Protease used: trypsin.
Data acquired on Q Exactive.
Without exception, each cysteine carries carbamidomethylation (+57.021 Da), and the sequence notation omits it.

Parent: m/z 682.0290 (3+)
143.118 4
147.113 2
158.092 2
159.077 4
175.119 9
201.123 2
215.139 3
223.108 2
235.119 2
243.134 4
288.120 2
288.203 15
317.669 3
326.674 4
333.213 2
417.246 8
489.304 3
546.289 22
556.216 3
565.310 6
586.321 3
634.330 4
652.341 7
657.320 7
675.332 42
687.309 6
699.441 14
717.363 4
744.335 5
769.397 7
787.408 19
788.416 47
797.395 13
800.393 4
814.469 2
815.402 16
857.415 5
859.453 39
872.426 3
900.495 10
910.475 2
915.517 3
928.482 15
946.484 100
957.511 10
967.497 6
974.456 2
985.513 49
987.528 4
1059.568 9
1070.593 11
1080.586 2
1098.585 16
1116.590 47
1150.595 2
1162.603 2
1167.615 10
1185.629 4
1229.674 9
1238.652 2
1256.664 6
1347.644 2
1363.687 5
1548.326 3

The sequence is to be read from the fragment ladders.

Precursor at m/z 682.0290 and 3+, hence neutral mass 2043.065 Da.

Reading from the C-terminal end, the y series starts at water plus a proton (19.018):
y1 175.119: +156.101 = R
y2 288.203: +113.084 = L/I
y3 417.246: +129.043 = E
y4 546.289: +129.043 = E
y5 675.332: +129.043 = E
y6 788.416: +113.084 = L/I
y7 859.453: +71.037 = A
y8 946.484: +87.031 = S
y9 1059.568: +113.084 = L/I
y10 1116.590: +57.022 = G
y11 1229.674: +113.084 = L/I
Remaining mass between the last y ion and MH+: 814.40 = an unread stretch

From the N-terminus, the b series, with one proton (1.007) as its origin:
b? 565.310: +564.303 = an unread stretch
b? 652.341: +87.031 = S
b? 815.402: +163.061 = Y
b? 928.482: +113.080 = L/I
b? 985.513: +57.031 = G
b? 1098.585: +113.072 = L/I
b? 1185.629: +87.044 = S
b? 1256.664: +71.035 = A

Sequence with mass gaps: <564.303>SYLGLSALEEELR. L = Leu or Ile.

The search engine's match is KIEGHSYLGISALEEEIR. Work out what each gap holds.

The gap of 564.303 is KIEGH, calculated 564.302.
Its calculated mass is 2043.064 Da, and the precursor gives 2043.065.

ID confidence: almost certain, 99%
Annotation: 946.484 y8, 985.513 b9, 788.416 y6, 1116.590 y10, 675.332 y5, 859.453 y7, 546.289 y4, 787.408 a7, 1098.585 b10, 815.402 b7, 288.203 y2, 928.482 b8, 797.395 b7-18, 1070.593 a10, 900.495 a8, 1167.615 b11-18, 957.511 a9, 1229.674 y11, 1059.568 y9, 175.119 y1, 417.246 y3, 657.320 y5-18, 652.341 b6, 967.497 b9-18, 565.310 b5, 1256.664 b12, 326.674 b6^2, 159.077 int(SA), 1185.629 b11, 243.134 int(IE), 634.330 b6-18, 215.139 int(IE-28), 317.669 b6-18^2, 1238.652 b12-18, 1080.586 b10-18, 158.092 y1-17, 201.123 int(IS), 910.475 b8-18